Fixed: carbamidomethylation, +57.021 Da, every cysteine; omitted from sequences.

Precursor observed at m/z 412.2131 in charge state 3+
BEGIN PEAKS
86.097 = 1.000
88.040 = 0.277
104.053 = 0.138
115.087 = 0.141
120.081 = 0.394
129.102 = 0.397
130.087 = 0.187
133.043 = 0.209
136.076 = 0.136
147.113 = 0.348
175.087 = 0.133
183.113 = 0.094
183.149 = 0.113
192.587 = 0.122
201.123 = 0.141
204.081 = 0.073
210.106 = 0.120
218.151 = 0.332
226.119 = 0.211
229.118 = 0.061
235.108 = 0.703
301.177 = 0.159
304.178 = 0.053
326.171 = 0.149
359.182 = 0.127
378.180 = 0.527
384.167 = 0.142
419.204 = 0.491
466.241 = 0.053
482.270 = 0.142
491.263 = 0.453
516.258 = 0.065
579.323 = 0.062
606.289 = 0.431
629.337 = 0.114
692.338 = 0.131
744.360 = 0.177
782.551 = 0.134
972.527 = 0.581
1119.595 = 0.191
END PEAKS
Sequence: DFRPLDLCAK (0.99)
Modified residues: only the fixed ones | Share of listed intensity explained: 79% | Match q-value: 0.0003 | Protein's organism: Nematostella vectensis | Neutral mass: 1233.617 Da | Order not fixed by the main ion series: none
Peak labels: imm L/I 86.097, a1 88.040, imm F 120.081, y1-18 129.102, y1-17 130.087, imm C(cam) 133.043, y1 147.113, y2-17 201.123, b3^2 210.106, y2 218.151, internal LD 229.118, a2 235.108, internal FR 304.178, internal PLD 326.171, y3 378.180, b3 419.204, internal RPLD 482.270, y4 491.263, b4 516.258, y5 606.289, b5 629.337, b6 744.360, y8 972.527, y9 1119.595

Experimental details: Taxon: Nematostella vectensis. Enzymatic digestion was performed using trypsin. Which instrument? Q Exactive. The peak lists were processed by MaxQuant, which moves fragments of known charge to their 1+ m/z.